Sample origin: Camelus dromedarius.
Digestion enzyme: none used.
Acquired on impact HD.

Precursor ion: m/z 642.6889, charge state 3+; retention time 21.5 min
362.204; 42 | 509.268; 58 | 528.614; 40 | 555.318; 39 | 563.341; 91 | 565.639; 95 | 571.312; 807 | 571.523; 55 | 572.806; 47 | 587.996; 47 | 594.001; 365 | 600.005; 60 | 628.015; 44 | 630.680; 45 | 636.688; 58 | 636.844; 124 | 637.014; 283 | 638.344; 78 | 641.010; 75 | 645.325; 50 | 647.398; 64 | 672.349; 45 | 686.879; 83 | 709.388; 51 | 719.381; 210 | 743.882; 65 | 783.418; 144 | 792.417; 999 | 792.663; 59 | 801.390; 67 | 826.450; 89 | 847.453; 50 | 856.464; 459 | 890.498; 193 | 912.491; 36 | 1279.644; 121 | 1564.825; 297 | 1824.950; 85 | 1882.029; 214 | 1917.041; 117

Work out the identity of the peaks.
y3 = 362.204, y4 = 509.268, y13^3 = 528.614, b5 = 555.318, b10^2 = 563.341, y14^3 = 571.312, y9^2 = 572.806, prec-18^3 = 636.688, y10^2 = 636.844, prec-17^3 = 637.014, y5 = 672.349, b12^2 = 709.388, y12^2 = 743.882, y13-18^2 = 783.418, y13^2 = 792.417, y6 = 801.390, b14^2 = 826.450, y14-18^2 = 847.453, y14^2 = 856.464, b15^2 = 890.498, y7-17 = 912.491, b13 = 1564.825, y15 = 1824.950

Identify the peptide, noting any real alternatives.
TIKPDVQKSKEYFSKQ [99%]